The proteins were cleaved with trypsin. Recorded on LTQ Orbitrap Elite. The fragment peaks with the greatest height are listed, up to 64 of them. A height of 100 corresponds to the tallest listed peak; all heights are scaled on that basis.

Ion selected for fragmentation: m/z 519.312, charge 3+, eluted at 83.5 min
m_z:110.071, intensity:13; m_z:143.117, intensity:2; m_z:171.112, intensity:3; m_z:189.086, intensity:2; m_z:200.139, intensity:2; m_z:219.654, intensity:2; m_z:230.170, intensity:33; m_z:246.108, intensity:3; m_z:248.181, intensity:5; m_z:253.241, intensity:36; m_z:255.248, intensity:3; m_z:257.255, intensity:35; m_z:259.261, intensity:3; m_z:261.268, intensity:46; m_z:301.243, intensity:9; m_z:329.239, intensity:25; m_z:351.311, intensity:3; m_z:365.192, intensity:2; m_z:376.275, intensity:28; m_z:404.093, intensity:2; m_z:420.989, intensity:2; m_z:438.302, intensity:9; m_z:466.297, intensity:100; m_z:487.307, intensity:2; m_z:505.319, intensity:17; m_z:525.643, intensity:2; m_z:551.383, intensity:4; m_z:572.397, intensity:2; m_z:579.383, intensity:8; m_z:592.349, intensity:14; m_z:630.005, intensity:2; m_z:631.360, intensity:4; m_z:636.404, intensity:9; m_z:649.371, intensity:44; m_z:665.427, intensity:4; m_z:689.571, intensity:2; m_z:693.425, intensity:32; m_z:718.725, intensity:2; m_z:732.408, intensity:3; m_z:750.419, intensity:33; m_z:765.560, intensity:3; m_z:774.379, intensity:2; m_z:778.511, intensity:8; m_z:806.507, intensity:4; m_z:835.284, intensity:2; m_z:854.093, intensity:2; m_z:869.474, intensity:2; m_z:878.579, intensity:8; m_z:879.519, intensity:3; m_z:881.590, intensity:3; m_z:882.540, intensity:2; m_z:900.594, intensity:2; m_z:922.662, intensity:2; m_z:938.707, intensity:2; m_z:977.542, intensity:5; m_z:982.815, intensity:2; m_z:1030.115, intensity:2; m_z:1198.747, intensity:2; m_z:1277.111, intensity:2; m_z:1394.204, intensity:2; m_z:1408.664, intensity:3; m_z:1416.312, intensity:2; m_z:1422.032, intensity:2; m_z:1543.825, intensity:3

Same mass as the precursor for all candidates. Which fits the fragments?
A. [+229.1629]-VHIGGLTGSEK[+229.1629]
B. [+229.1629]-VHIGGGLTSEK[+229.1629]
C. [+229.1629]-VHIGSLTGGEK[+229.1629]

Option A, [+229.1629]-VHIGGLTGSEK[+229.1629]. Counting the matched b and y ions gives 12 for A, 9 for B and 7 for C.

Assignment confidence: very strong, 99%
Ions assigned:
ion	m/z
b2	466.297
y4	649.371
y5	750.419
cleaved tag	230.170
b5	693.425
y1	376.275
b1	329.239
y2	505.319
y3	592.349
immonium H	110.071
b4	636.404
a1	301.243
a2	438.302
a6	778.511
b3	579.383
y8	977.542
y4-H2O	631.360
a5	665.427
b6	806.507
a3	551.383
y5-H2O	732.408
IG internal	171.112
TGS internal	246.108
y2-H2O	487.307
IG-CO internal	143.117
HIGG internal	365.192